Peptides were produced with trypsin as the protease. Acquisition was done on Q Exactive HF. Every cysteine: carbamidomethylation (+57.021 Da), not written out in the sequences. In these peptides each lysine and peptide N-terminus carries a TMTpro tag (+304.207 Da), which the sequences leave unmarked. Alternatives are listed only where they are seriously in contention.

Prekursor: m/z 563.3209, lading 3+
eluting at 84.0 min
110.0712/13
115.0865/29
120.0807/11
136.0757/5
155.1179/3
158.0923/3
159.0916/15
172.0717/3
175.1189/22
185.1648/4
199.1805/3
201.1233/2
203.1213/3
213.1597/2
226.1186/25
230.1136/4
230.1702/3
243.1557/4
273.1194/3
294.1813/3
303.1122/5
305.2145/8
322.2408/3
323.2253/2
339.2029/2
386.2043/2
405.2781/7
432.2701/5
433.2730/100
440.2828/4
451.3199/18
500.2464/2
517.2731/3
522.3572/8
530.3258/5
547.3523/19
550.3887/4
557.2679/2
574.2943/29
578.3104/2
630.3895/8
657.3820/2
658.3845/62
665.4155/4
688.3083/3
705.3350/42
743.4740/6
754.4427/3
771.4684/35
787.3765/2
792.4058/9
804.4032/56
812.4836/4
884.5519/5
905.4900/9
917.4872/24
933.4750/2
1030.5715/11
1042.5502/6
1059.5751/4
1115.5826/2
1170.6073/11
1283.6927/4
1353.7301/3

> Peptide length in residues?
A total of 12 residues.

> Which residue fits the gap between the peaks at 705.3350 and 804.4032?
Delta = 99.0682; match: valine (V) (residue mass 99.0684).

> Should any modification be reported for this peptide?
The answer is no.

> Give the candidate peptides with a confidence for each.
QPQLIVMGNLDR
Certainty: 99%

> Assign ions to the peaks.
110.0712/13 ?
115.0865/29 ?
120.0807/11 ?
136.0757/5 ?
155.1179/3 ?
158.0923/3 y1-NH3
159.0916/15 ?
172.0717/3 internal GN
175.1189/22 y1
185.1648/4 internal IV-CO
199.1805/3 ?
201.1233/2 ?
203.1213/3 ?
213.1597/2 internal IV
226.1186/25 internal PQ
230.1136/4 ?
230.1702/3 ?
243.1557/4 ?
273.1194/3 y2-NH3
294.1813/3 ?
303.1122/5 internal MGN
305.2145/8 cleaved tag
322.2408/3 ?
323.2253/2 ?
339.2029/2 internal PQL
386.2043/2 y3-NH3
405.2781/7 a1
432.2701/5 ?
433.2730/100 b1
440.2828/4 ?
451.3199/18 ?
500.2464/2 y4-NH3
517.2731/3 y4
522.3572/8 ?
530.3258/5 b2
547.3523/19 ?
550.3887/4 ?
557.2679/2 y5-NH3
574.2943/29 y5
578.3104/2 ?
630.3895/8 a3
657.3820/2 ?
658.3845/62 b3
665.4155/4 ?
688.3083/3 y6-NH3
705.3350/42 y6
743.4740/6 a4
754.4427/3 b4-NH3
771.4684/35 b4
787.3765/2 y7-NH3
792.4058/9 ?
804.4032/56 y7
812.4836/4 ?
884.5519/5 b5
905.4900/9 ?
917.4872/24 y8
933.4750/2 ?
1030.5715/11 y9
1042.5502/6 ?
1059.5751/4 ?
1115.5826/2 ?
1170.6073/11 ?
1283.6927/4 ?
1353.7301/3 ?

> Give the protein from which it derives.
Protocadherin 1 (Pcdh1, A0A8I5XVV3), residues 222 to 233; number of other genes with the same peptide: 1.

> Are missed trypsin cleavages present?
No missed cleavages.

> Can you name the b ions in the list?
b1, b2, b3, b4 and b5.

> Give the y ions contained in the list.
y1, y4, y5, y6, y7, y8 and y9.